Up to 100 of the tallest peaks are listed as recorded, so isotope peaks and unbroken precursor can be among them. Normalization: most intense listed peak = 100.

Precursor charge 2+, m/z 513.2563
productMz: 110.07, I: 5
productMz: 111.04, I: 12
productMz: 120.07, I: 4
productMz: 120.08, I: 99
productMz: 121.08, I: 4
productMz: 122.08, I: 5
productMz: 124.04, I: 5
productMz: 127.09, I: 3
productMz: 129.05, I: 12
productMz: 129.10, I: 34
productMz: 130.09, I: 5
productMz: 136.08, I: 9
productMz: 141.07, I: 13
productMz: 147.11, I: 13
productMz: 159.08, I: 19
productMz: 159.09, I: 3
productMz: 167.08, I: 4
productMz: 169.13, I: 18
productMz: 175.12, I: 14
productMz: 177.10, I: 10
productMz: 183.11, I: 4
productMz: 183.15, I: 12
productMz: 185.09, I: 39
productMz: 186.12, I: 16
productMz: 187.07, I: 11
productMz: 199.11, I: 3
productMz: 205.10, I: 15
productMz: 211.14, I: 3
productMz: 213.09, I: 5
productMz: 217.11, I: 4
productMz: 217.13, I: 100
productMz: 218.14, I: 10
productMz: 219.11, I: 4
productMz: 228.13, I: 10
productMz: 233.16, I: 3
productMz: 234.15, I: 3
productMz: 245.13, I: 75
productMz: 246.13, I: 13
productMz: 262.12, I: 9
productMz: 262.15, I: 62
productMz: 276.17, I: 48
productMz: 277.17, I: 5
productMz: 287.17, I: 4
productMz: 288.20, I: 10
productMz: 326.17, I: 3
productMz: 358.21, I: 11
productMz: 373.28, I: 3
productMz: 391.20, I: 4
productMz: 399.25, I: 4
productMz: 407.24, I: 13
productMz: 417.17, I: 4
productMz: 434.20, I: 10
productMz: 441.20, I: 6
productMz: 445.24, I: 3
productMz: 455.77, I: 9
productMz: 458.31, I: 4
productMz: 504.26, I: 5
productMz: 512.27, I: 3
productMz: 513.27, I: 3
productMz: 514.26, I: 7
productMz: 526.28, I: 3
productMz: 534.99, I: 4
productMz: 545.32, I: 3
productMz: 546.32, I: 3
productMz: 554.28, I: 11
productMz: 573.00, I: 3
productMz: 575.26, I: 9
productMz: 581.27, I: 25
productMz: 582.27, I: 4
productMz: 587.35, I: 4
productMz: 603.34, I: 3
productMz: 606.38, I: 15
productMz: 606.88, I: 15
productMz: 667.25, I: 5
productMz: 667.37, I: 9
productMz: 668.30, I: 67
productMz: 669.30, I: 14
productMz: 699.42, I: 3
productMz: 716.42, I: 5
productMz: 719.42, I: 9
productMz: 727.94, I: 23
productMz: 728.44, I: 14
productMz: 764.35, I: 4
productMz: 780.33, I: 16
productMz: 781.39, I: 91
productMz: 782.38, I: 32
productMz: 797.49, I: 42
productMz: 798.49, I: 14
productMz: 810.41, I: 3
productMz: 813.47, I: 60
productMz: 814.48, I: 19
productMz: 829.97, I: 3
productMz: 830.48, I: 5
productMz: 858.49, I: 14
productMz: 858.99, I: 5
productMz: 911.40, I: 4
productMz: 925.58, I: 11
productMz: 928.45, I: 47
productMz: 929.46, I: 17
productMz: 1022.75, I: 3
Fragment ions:
imm F	120.08
imm F M+1	121.08
y1	175.12
internal FG-CO	177.10
internal FG	205.10
a2	217.13
a2 M+1	218.14
b2	245.13
b2 M+1	246.13
y2	262.15
b3	358.21
y7^2+	391.20
y4-NH3	417.17
y4	434.20
b4	445.24
precursor-H2O^2+	504.26
y5	581.27
y5 M+1	582.27
y6	668.30
y6 M+1	669.30
y7	781.39
y8	928.45
y8 M+1	929.46
Putative IDs:
1) PFLSFGDSR [high]
Formula: C47H68N12O14
Calculated monoisotopic mass: 1024.4978 Da
Precursor error: +0.2 ppm
Share of listed intensity explained: 47%
Source protein: BCL11 transcription factor A (BCL11A, Q9H165)
Residues: 672-680
Observed mass: 1024.498 Da
Residues the ladder does not order: G6-D7

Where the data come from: The sample was sourced from Homo sapiens. Fragment ions were generated by HCD.